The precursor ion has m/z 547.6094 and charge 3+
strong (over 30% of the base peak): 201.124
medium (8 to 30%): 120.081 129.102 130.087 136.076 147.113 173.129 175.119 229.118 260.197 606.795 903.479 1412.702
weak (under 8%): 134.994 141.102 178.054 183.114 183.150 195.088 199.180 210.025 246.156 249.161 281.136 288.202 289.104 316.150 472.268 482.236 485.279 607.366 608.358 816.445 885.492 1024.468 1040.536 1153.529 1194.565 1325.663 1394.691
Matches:
- DLSIDGHSAENLELK (prob. 0.99)
Modified residues: none
Calculated monoisotopic mass: 1639.8053 Da
Precursor mass error: +0.6 ppm
Backbone bonds with an ion: 8 of 14
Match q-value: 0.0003
Protein: Ribosome quality control complex subunit 1 (RQC1, Q05468)
Residues the ladder does not order: D1-L2, D5-G6, A9-E13
Labelled peaks:
201.124: a2
129.102: y1-H2O
1412.702: y13
147.113: y1
260.197: y2
903.479: y8
229.118: b2
606.795: y11²⁺
130.087: y1-NH3
1040.536: y9
1325.663: y12
1194.565: y11-H2O
816.445: y7
195.088: internal GH
316.150: b3
1394.691: y13-H2O

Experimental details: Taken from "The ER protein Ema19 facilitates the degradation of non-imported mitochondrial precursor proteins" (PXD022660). Organisms in this study: Chlamydomonas reinhardtii and Saccharomyces cerevisiae. Sample details: material: cell lysate; medium: full medium with 2% glucose; extract: GFP-Trap co-immunoprecipitation, on-bead tryptic digest. The peptides result from digestion with trypsin. The measurements were made on Q Exactive HF. Peaks come from MaxQuant's processed lists, in which most multiply charged fragments are given as 1+.